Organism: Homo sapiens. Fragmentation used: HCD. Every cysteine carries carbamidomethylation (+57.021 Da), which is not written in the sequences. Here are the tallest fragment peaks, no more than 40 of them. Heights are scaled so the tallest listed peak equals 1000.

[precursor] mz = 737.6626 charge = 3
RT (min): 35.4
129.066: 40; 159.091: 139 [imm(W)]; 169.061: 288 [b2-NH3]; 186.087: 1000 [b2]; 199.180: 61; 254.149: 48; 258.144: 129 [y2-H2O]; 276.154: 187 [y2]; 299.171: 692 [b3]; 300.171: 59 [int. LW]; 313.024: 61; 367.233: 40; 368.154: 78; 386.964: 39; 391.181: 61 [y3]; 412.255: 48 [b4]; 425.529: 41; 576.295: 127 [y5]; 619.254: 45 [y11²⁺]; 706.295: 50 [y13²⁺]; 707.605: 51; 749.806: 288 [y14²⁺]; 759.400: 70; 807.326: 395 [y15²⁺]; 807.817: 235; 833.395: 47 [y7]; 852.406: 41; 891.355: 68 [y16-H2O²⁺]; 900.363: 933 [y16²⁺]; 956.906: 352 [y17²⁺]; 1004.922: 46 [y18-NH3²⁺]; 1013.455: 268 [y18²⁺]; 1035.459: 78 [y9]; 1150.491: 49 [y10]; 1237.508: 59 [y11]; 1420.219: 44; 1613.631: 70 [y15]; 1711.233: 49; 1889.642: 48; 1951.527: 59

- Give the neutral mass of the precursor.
  Using (m/z − 1.00728) × 3, the mass is 2209.966 Da.

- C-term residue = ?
  Lysine, symbol K.

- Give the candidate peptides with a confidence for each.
  GQLLWDSSSSDSDEQGKDEK - near certain, 99%

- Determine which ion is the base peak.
  The peak at m/z 186.087 is the ion b2, which here means the first 2 residues (GQ), charge 1+.

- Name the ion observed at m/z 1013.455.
  The signal at m/z 1013.455 is annotated y18²⁺: the last 18 residues (LLWDSSSSDSDEQGKDEK), charge 2+.